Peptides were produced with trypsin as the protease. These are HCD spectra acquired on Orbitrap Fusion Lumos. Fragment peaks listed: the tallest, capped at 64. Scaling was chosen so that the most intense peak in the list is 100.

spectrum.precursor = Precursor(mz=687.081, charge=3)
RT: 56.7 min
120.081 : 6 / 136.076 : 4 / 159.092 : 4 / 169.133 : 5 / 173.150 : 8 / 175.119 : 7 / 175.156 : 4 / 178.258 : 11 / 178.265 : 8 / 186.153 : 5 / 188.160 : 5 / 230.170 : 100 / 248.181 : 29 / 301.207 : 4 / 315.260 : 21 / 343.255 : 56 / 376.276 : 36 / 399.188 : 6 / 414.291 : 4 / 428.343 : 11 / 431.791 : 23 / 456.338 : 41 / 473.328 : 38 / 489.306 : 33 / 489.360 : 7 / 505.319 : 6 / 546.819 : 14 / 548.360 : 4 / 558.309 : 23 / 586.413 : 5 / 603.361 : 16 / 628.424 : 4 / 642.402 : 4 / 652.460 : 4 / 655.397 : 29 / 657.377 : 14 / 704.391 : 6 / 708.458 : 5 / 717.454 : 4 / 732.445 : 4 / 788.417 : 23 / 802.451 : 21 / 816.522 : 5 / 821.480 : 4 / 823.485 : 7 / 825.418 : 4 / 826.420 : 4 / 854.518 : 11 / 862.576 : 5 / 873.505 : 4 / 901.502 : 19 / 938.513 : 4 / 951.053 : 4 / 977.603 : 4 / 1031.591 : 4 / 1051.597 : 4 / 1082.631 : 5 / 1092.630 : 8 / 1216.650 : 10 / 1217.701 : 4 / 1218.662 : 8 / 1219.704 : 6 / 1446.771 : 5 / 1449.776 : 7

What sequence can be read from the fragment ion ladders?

A neutral mass of 2058.221 Da follows from the precursor at m/z 687.081 with charge 3+.

y-ion series, C-terminus onward, starting at 19.018 (water plus a proton):
y1 376.276: +357.258 = K(+229.16)
y2 505.319: +129.043 = E
y3 862.576: +357.257 = K(+229.16)
y4 977.603: +115.027 = D
y5 1092.630: +115.027 = tentatively D
Remaining mass between the last y ion and MH+: 966.60 = an unassigned stretch

b series, N-terminal end first, starting from the mass of a proton (1.007):
b1 343.255: +342.248 = L/I with the terminal +229.16
b2 456.338: +113.083 = L/I
b4 652.460: +196.122 = maybe P + V; order not shown
b6 854.518: +202.058 = maybe A + M, or D + S; order not shown
b8 1082.631: +228.113 = maybe D + L/I, or E + V, or M + P; order not shown

Joining the ladders at b 854.518 and y 1092.630: 113.09 = L/I

These singly charged ions give only part of the sequence: (tmt)-LL<gap 196.122><gap 202.058>L<gap 115.027>DK(tmt)EK(tmt). L = Leu or Ile.

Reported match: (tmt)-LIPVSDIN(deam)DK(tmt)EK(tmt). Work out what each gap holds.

- PV: calculated 196.121, observed 196.122
- SD: calculated 202.059, observed 202.058
- N(deam): calculated 115.027, observed 115.027
Its calculated mass is 2058.218 Da, and the precursor gives 2058.221.

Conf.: 0.99
Explained peaks: 230.17 -> cleaved tag, 343.26 -> b1, 456.34 -> b2, 376.28 -> y1, 489.31 -> y4++, 431.79 -> y3++, 315.26 -> a1, 802.45 -> y10++, 603.36 -> y6++, 546.82 -> y5++, 854.52 -> b6, 428.34 -> a2, 1092.63 -> y5, 505.32 -> y2, 399.19 -> int. PVSD, 704.39 -> y8++, 1082.63 -> b8, 862.58 -> y3, 977.60 -> y4, 652.46 -> b4